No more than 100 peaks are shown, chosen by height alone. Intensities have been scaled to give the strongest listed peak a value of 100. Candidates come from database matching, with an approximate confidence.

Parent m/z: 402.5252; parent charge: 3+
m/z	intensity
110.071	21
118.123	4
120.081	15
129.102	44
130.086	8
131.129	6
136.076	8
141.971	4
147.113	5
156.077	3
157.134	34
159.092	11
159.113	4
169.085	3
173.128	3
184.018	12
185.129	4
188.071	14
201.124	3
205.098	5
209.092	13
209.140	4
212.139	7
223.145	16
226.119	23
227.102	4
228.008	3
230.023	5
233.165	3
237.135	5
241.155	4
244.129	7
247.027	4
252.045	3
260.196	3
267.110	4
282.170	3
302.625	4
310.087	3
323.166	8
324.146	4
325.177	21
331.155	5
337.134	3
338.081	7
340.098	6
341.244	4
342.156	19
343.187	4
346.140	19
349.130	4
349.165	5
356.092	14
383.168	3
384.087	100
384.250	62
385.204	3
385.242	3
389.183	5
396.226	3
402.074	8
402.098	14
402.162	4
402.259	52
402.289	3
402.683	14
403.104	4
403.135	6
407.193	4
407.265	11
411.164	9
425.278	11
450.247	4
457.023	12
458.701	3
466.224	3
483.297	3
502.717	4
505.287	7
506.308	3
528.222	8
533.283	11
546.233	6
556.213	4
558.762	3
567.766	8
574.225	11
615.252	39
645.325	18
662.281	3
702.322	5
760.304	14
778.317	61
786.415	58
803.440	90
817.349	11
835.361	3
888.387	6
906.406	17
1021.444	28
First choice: ALDKYSGEHW (prob. 0.99)
Theoretical neutral mass: 1204.5513 Da
Precursor mass error: +2.1 ppm
Intensity explained: 25%
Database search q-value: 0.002
Protein: Cartilage-associated protein (CRTAP, O75718)
Taxon: Homo sapiens
Neutral mass: 1204.554 Da
Order taken from the database: G7-E8
Annotated peaks: 110.071 immonium H, 136.076 immonium Y, 157.134 a2, 159.092 immonium W, 185.129 b2, 205.098 y1, 324.146 y2-H2O, 342.156 y2, 407.193 internal-DKY, 411.164 internal-SGEH, 502.717 y8-NH3²⁺, 528.222 y4, 558.762 y9-H2O²⁺, 567.766 y9²⁺, 615.252 y5, 760.304 y6-H2O, 778.317 y6, 906.406 y7, 1021.444 y8

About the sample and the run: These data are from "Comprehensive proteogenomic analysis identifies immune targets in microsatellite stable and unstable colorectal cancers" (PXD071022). Sample origin: Homo sapiens. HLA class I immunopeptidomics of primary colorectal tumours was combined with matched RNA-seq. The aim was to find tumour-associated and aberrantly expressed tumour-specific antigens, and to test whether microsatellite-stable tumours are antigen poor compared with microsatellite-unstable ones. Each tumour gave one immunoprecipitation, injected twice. Sample conditions: material: primary tumor tissue (colon); clinical group: gastrointestinal stromal tumor; extract: HLA class I peptides (W6/32 immunoprecipitation). No protease was added before measurement. The data come from Orbitrap Ascend.